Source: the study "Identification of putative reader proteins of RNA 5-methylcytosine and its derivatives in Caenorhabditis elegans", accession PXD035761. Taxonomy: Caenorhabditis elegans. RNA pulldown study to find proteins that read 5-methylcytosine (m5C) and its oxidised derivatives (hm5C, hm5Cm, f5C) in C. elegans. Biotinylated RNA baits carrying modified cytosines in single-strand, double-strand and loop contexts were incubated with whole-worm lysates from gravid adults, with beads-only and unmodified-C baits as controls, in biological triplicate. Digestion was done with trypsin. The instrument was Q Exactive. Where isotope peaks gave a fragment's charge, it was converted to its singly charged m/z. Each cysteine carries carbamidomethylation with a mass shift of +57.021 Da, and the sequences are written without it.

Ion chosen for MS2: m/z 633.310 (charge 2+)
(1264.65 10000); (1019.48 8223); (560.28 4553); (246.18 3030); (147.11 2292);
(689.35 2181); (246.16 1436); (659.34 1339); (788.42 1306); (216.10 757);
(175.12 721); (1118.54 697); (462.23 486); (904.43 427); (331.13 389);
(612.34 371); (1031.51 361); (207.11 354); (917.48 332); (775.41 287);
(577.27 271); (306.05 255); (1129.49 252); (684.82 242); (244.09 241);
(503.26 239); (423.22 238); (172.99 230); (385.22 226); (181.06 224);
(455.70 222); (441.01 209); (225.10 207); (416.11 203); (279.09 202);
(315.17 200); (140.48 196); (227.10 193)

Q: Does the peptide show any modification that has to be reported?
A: Modifications to report: none.

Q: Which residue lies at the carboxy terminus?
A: R = arginine.

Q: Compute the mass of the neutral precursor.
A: 1264.605 Da, where the mass equals 2 times (m/z − 1.00728).

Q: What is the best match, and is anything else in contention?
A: FSNEVQVSEAR
ID confidence: confident, 99%

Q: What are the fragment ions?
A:
  175.12 y1
  207.11 a2
  246.16 y2
  462.23 y4
  689.35 y6
  788.42 y7
  1031.51 y9
  1118.54 y10

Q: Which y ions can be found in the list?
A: y1, y2, y4, y6, y7, y9 and y10.